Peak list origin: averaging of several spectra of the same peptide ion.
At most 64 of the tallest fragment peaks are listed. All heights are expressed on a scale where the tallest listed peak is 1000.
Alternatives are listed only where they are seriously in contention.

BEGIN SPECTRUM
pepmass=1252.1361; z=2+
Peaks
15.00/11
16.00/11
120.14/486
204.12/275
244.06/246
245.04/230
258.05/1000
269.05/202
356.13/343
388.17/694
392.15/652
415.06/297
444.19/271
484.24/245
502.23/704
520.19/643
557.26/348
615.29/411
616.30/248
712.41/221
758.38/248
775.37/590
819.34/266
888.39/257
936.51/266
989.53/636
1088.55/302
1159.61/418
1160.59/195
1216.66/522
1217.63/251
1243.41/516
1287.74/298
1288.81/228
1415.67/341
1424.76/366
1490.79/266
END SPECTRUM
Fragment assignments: [(120.14, "immonium F"), (388.17, "y3"), (392.15, "b3"), (484.24, "y4-18"), (502.23, "y4"), (520.19, "b4"), (615.29, "y5 or b5-18"), (758.38, "y6-17"), (775.37, "y6"), (819.34, "b7"), (888.39, "y7"), (989.53, "y8"), (1088.55, "y9"), (1159.61, "y10"), (1160.59, "y10 isotope"), (1216.66, "b10"), (1217.63, "b10 isotope"), (1243.41, "precursor-18^2+"), (1287.74, "y11"), (1288.81, "y11 isotope"), (1415.67, "b12"), (1424.76, "y12")]
Peptide candidates:
1. DFEQIGEFLHQAVTIC(+57.02)LNIQK (0.99)
Modifications: carbamidomethylation on C16
Calculated mass: 2502.2577 Da
Bond coverage: 12 of 20
Order not fixed by the main ion series: D1-E3, I5-E7, F8-L9, C16-L17, I19-K21

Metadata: The sample material stems from Zea mays. The data were collected using HCD fragmentation. Low-resolution MS/MS; allow 0.5 m/z on fragment masses.